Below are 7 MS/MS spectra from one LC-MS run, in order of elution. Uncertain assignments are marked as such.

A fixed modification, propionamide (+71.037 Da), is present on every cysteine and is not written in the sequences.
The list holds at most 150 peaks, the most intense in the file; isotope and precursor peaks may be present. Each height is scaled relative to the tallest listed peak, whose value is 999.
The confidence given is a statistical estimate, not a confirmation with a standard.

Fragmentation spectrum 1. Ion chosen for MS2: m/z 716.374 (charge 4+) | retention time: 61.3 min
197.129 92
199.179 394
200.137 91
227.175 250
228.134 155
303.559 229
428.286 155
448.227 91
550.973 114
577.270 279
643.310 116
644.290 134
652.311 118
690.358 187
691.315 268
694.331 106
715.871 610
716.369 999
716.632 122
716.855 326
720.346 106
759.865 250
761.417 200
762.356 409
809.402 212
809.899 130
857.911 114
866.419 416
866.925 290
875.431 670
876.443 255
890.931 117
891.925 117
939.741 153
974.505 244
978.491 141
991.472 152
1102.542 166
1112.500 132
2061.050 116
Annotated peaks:
199.179 → a2
227.175 → b2
228.134 → int QV
691.315 → y5
759.865 → y14++
762.356 → y6
809.402 → y15++
809.899 → y15++ isotope
875.431 → y7
890.931 → y16++
974.505 → y8
Top candidate: LITGATNPTVLYVSGGNTQVIAYSEHR picked at isotope +1
Confidence: fair, 80%
Other contenders: LITGATN(+0.98)PTVLYVSGGNTQVIAYSEHR (speculative, 10%)
Taxon: Bos taurus

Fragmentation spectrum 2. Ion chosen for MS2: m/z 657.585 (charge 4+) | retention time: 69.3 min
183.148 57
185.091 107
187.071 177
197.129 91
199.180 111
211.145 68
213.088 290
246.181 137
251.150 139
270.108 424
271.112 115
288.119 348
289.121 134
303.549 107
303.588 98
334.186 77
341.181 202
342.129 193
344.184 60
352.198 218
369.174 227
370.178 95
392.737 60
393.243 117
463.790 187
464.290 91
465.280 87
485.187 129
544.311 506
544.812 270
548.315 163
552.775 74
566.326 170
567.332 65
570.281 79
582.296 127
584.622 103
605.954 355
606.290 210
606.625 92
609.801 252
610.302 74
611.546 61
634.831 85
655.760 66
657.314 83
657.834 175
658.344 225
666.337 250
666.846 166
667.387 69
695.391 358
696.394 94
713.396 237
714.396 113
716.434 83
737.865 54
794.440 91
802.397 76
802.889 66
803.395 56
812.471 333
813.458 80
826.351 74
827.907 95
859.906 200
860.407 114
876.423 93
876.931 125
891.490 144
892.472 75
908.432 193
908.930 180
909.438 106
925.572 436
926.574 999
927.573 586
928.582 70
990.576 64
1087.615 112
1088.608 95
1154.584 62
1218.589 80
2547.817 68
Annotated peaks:
197.129 → y3++
246.181 → y2
334.186 → b3-H2O
342.129 → int PDE
352.198 → b3
393.243 → y3
465.280 → b4
485.187 → int PDEE(+14.02)
548.315 → b5-H2O
552.775 → y9++
566.326 → b5
567.332 → b5 isotope
605.954 → y16+++
606.290 → y16+++ isotope
606.625 → y16+++ 2nd isotope
609.801 → y11++
610.302 → y11++ isotope
666.337 → y12++
695.391 → b6-H2O
696.394 → b6-H2O isotope
713.396 → b6
714.396 → b6 isotope
737.865 → y13++
794.440 → b7-H2O
802.397 → y14++
812.471 → b7
827.907 → y15-CH4SO++
859.906 → y15++
860.407 → y15++ isotope
891.490 → b8-H2O
908.432 → y16++
908.930 → y16++ isotope
909.438 → y16++ 2nd isotope
1218.589 → y11
Top candidate: TIHLTFVPDEE(+14.02)IGGHQGM(+15.99)ELFVK
Confidence: fair, 75%
Other contenders: TIHLTFVPDE(+14.02)EIGGHQGM(+15.99)ELFVK (speculative, 15%)
Taxon: Bos taurus

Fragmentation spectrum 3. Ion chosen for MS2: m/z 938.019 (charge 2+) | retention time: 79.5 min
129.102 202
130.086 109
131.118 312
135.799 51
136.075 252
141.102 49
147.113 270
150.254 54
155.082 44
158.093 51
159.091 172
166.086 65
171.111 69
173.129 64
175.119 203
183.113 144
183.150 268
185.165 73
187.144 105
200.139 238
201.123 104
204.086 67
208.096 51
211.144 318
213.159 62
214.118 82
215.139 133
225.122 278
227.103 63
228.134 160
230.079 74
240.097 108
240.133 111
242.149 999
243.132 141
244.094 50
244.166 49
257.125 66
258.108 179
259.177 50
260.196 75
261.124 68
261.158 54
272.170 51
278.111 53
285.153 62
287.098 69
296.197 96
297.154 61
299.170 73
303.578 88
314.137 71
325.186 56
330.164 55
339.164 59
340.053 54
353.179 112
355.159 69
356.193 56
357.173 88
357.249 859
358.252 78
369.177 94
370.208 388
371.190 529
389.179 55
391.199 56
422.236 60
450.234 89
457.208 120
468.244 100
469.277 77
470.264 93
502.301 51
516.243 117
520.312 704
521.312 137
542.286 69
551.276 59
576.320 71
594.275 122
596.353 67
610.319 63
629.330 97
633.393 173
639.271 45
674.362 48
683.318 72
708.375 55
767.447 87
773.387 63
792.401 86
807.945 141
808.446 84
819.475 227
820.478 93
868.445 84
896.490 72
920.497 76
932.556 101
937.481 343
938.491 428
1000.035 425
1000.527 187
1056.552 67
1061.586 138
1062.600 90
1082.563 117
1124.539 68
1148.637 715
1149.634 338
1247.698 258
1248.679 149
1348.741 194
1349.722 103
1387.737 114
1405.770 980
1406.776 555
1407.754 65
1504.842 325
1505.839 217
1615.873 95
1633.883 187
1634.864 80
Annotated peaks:
129.102 → y1-H2O
130.086 → y1-NH3
136.075 → immonium Y
147.113 → y1
159.091 → immonium W
173.129 → int TV-CO
183.113 → int TV-H2O
183.150 → int PI-CO
201.123 → int TV
211.144 → int PI
215.139 → int EL-CO
225.122 → b2-NH3
242.149 → b2
243.132 → int EL
258.108 → int QQ(+0.98)
260.196 → y2
261.124 → int YP
330.164 → int SEL
353.179 → b3-H2O
357.249 → y3
358.252 → y3 isotope
371.190 → b3
470.264 → b4
502.301 → y4-H2O
516.243 → int SELW
520.312 → y4
521.312 → y4 isotope
576.320 → int LWIY
610.319 → b6-H2O
633.393 → y5
819.475 → y6
820.478 → y6 isotope
932.556 → y7
1056.552 → b10
1061.586 → y8
1148.637 → y9
1149.634 → y9 isotope
1247.698 → y10
1348.741 → y11
1405.770 → y12
1406.776 → y12 isotope
1504.842 → y13
1505.839 → y13 isotope
1615.873 → y14-H2O
1633.883 → y14
Top candidate: LQQ(+0.98)VGTVSELWIYPIK
Confidence: firm, 98%
Matched intensity: 59%
Backbone bonds with an ion: 14 of 15
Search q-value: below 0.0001

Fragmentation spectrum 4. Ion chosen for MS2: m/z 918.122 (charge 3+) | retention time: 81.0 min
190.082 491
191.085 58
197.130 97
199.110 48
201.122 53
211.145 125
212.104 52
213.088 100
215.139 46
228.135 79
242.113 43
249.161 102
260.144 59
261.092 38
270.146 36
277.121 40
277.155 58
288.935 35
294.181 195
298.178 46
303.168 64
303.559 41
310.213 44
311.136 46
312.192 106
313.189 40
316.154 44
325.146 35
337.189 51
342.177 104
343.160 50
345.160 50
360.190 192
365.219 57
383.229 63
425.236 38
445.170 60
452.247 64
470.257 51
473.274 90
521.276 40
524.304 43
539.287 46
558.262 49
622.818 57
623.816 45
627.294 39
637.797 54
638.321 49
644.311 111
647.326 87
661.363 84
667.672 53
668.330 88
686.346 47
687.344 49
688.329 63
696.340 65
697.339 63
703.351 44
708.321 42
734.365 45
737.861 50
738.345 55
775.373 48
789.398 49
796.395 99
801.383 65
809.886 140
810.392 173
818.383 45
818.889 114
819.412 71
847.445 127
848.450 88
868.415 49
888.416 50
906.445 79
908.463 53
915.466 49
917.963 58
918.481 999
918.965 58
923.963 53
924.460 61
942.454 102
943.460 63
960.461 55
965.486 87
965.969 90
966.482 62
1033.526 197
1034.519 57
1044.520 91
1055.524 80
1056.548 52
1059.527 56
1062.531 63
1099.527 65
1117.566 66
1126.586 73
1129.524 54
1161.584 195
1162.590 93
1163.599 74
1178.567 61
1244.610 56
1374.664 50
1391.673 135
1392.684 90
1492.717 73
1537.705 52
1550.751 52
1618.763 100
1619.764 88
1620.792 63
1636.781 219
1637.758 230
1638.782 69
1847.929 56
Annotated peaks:
190.082 → y2
191.085 → y2 isotope
197.130 → b2
211.145 → int PI
215.139 → int IT
228.135 → int GLG
242.113 → int GSP
294.181 → int PIT-H2O
298.178 → int SPI
303.168 → y3
310.213 → int PVL
312.192 → int PIT
342.177 → y4-H2O
343.160 → y4-NH3
345.160 → int CIG
360.190 → y4
383.229 → int PITA
473.274 → y5
524.304 → b5
622.818 → b10-H2O++
644.311 → int PITASC
647.326 → y6
661.363 → b6
687.344 → b11-H2O++
696.340 → b11++
737.861 → b12-H2O++
738.345 → b12-NH3++
775.373 → b13++
809.886 → b14-H2O++
810.392 → b14-NH3++
818.889 → b14++
847.445 → b7
848.450 → b7 isotope
888.416 → y9-H2O
906.445 → y9
923.963 → b16++
924.460 → b16++ isotope
965.486 → b17-H2O++
965.969 → b17-NH3++
1033.526 → b8
1044.520 → b19-H2O++
1099.527 → y11-NH3
1161.584 → b9
1162.590 → b9 isotope
1163.599 → b9 2nd isotope
1244.610 → b10-H2O
1374.664 → b11-NH3
1391.673 → b11
1392.684 → b11 isotope
1492.717 → b12
1618.763 → b14-H2O
1619.764 → b14-H2O isotope
1636.781 → b14
Top candidate: VPVLDHWWQTETGSPITASCIGLGN
Confidence: firm, 98%
Matched intensity: 52%
Backbone bonds with an ion: 16 of 24
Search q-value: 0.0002
Taxon: Bos taurus

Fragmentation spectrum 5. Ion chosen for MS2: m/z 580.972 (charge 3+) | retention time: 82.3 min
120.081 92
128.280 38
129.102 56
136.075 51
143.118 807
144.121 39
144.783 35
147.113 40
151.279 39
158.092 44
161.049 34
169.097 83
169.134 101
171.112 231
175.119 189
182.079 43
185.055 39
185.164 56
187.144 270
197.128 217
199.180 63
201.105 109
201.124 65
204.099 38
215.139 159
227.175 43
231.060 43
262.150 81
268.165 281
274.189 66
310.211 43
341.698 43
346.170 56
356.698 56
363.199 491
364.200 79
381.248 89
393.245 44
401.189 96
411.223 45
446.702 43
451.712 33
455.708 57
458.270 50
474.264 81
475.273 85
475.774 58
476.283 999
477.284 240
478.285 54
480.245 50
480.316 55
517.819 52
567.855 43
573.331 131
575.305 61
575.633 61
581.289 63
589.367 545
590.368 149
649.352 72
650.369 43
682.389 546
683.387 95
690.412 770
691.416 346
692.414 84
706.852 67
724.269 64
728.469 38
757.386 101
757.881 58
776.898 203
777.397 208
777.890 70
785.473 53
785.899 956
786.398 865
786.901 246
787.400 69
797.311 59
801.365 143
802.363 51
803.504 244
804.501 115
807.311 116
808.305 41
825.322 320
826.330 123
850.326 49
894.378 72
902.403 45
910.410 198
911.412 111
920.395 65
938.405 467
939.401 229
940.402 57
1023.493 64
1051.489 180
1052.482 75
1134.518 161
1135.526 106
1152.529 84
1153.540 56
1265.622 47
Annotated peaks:
143.118 → a2
144.121 → a2 isotope
158.092 → y1-NH3
171.112 → b2
175.119 → y1
187.144 → int TI-CO
197.128 → int TI-H2O
199.180 → int IL-CO
215.139 → int TI
227.175 → int IL
262.150 → y2
346.170 → y3-NH3
363.199 → y3
364.200 → y3 isotope
393.245 → y7-H2O++
458.270 → y4-H2O
476.283 → y4
477.284 → y4 isotope
478.285 → y4 2nd isotope
589.367 → y5
590.368 → y5 isotope
649.352 → y11++
690.412 → y6
691.416 → y6 isotope
692.414 → y6 2nd isotope
724.269 → b7
757.386 → y13++
757.881 → y13++ isotope
776.898 → y14-H2O++
777.397 → y14-H2O++ isotope
785.899 → y14++
786.398 → y14++ isotope
786.901 → y14++ 2nd isotope
787.400 → y14++ 3rd isotope
803.504 → y7
804.501 → y7 isotope
807.311 → b8-H2O
825.322 → b8
826.330 → b8 isotope
910.410 → a9
911.412 → a9 isotope
920.395 → b9-H2O
938.405 → b9
939.401 → b9 isotope
940.402 → b9 2nd isotope
1023.493 → a10
1051.489 → b10
1134.518 → b11-H2O
1135.526 → b11-H2O isotope
1152.529 → b11
1153.540 → b11 isotope
1265.622 → b12
Top candidate: GLGTDEETILTLLTSR, carrying a sodium ion in place of a proton (+21.982 Da) at an undetermined site
Confidence: good, 90%
Taxon: Bos taurus

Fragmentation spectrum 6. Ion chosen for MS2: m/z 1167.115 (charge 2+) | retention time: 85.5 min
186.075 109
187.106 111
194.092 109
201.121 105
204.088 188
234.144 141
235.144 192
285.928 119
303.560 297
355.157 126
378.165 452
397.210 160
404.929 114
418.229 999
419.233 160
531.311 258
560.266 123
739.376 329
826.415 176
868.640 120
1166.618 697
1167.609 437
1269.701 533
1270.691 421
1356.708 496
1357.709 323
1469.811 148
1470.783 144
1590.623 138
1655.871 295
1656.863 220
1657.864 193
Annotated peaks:
187.106 → int SV
201.121 → int LS
234.144 → y2
235.144 → a2
378.165 → b3
418.229 → y4
419.233 → y4 isotope
531.311 → y5
560.266 → b5-H2O
739.376 → int PAFYFL
1269.701 → y11
1356.708 → y12
1357.709 → y12 isotope
1469.811 → y13
1655.871 → y15
1656.863 → y15 isotope
1657.864 → y15 2nd isotope
Top candidate: VYDLSVDALSPAFYFLLPSSK picked at isotope +1
Confidence: good, 90%
Matched intensity: 60%
Backbone bonds with an ion: 8 of 20
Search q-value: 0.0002
Taxon: Bos taurus

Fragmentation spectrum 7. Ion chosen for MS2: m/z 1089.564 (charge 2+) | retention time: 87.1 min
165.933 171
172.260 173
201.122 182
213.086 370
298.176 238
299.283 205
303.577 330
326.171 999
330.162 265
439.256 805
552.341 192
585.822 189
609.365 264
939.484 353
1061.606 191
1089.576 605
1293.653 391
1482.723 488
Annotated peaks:
201.122 → int VT
213.086 → b2
298.176 → a3
326.171 → b3
439.256 → b4
552.341 → b5
609.365 → b6
1482.723 → y12
Top candidate: (+27.99)-SPIILGSPEDVTEFLEIYK
Confidence: tentative, 40%

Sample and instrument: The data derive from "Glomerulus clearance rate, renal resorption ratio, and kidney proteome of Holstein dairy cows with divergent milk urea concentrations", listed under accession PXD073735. Sample species: Bos taurus. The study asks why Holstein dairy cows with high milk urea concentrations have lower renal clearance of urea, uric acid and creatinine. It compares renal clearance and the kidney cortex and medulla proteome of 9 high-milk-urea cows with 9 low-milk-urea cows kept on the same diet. Experimental condition: strain: German Holstein; material: kidney cortex and medulla; medium: total mixed ration, 15% crude protein. Proteins were cut into peptides with trypsin. The mass spectrometer was Q Exactive HF.